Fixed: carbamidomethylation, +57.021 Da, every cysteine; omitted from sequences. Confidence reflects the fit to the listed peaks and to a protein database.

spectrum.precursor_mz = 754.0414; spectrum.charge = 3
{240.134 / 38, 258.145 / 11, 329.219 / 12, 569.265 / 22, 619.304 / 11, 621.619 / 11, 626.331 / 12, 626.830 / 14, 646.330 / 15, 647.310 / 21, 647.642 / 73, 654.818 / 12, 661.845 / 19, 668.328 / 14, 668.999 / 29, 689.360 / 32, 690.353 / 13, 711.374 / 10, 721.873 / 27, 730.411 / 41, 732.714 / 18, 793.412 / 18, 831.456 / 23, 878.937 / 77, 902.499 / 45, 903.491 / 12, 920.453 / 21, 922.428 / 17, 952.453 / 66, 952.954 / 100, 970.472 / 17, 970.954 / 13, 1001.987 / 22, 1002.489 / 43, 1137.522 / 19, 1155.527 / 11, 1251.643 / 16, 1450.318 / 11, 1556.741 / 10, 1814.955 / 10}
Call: ASVVM(ox)GDYVAGPSHALPTSGTAR
Certainty: probable
Modified residues: oxidation on M5; Elemental formula: C96H154N28O33S; Monoisotopic mass: 2259.0954 Da; Precursor error: +3.1 ppm; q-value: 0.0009; Protein: Histidinol dehydrogenase (hisD, Q3ZXL7); Protein's organism: Dehalococcoides mccartyi
Interpreted peaks: 952.95 = y19²⁺+i, 878.94 = y18²⁺, 952.45 = y19²⁺, 1002.49 = b11-CH4SO, 240.13 = b3-H2O, 689.36 = y7, 1001.99 = y20²⁺, 920.45 = y19-CH4SO²⁺, 661.85 = y14²⁺, 1251.64 = y13, 626.83 = y13²⁺+i, 668.33 = y20³⁺, 626.33 = y13²⁺, 258.15 = b3, 711.37 = y15²⁺

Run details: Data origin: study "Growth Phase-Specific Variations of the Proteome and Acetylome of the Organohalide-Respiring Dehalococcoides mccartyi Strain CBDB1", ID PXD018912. The material is from Dehalococcoides mccartyi CBDB1. The study examines how the proteome and the lysine acetylome of the organohalide-respiring bacterium Dehalococcoides mccartyi strain CBDB1 change across growth phases when it grows on 1,2,3-trichlorobenzene. Triplicate cultures were harvested in exponential and stationary phase. A second experiment also covered the inoculum and a control culture without electron acceptor, alongside transcript quantification of reductive dehalogenase genes. Conditions of this sample: strain: CBDB1; material: cells; medium: carbonate-buffered synthetic medium with acetate, hydrogen and 1,2,3-trichlorobenzene. Proteins were digested with trypsin.